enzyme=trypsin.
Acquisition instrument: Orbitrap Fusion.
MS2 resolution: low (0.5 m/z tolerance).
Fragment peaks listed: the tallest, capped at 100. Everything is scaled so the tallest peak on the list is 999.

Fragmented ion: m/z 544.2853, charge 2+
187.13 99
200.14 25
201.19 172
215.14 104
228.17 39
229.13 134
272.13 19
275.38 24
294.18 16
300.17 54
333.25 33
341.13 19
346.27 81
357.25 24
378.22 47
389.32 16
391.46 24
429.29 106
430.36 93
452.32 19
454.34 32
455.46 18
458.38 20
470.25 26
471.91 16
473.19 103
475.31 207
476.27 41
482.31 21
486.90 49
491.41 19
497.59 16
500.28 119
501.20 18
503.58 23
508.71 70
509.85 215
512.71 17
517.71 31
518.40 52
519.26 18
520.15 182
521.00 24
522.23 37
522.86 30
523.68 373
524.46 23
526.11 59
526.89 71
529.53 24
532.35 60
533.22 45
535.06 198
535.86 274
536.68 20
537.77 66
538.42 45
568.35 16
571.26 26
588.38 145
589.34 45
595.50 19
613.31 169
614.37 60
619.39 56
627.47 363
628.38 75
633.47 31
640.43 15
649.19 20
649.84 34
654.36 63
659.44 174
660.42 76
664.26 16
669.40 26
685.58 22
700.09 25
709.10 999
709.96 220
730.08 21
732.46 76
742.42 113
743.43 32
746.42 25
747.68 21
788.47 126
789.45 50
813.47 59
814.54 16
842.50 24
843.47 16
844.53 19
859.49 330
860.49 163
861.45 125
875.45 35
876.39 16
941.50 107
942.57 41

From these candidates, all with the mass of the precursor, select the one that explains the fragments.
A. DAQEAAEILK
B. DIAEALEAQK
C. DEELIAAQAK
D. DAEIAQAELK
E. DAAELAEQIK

B; DIAEALEAQK.

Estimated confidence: confident
Peaks accounted for:
a2	201.19
b2	229.13
b3	300.17
y3	346.27
b4	429.29
y4	475.31
y4 iso1	476.27
b5-H2O	482.31
b5	500.28
b5 iso1	501.20
y5	588.38
y5 iso1	589.34
b6	613.31
b6 iso1	614.37
y6	659.44
y6 iso1	660.42
b7	742.42
b7 iso1	743.43
y7	788.47
y7 iso1	789.45
b8	813.47
b8 iso1	814.54
y8-NH3	842.50
y8-NH3 iso1	843.47
y8	859.49
y8 iso1	860.49
b9	941.50
b9 iso1	942.57